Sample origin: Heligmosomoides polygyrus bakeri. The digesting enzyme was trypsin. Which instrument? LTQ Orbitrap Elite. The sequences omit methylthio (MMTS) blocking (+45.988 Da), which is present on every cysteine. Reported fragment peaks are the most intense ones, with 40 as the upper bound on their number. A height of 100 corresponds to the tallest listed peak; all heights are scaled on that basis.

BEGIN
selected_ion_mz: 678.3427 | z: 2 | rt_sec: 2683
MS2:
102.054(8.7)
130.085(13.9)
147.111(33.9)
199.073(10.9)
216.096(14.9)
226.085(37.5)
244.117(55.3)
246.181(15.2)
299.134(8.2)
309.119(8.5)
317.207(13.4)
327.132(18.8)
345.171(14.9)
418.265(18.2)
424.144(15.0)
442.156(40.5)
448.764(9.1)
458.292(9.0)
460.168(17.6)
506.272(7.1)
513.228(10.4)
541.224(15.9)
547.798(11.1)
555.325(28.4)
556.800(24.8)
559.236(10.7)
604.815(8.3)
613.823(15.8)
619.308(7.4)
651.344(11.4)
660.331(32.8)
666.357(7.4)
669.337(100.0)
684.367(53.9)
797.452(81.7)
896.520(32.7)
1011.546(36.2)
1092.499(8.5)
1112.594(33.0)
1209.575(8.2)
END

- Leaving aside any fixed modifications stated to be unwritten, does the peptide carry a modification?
  No reportable modification.

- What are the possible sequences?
  1) ENTDVIEHTAVK | 0.99

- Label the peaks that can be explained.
  147.111 -> y1 +K, 246.181 -> y2 +V, 418.265 -> y4 +TA, 555.325 -> y5 +H, 684.367 -> y6 +E, 797.452 -> y7 +I, 896.520 -> y8 +V, 448.764 -> y8^2, 1011.546 -> y9 +D, 506.272 -> y9^2, 1112.594 -> y10 +T, 556.800 -> y10^2, 613.823 -> y11^2 +N, 460.168 -> b4, 559.236 -> b5 +V, 1209.575 -> b11, 130.085 -> y1-NH3, 666.357 -> y6-H2O, 547.798 -> y10-H2O^2, 604.815 -> y11-H2O^2, 226.085 -> b2-H2O, 327.132 -> b3-H2O, 442.156 -> b4-H2O, 541.224 -> b5-H2O, 1092.499 -> b10-H2O, 102.054 -> a1, 216.096 -> a2, 669.337 -> prec-H2O^2

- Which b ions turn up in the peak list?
  b4, b5 and b11.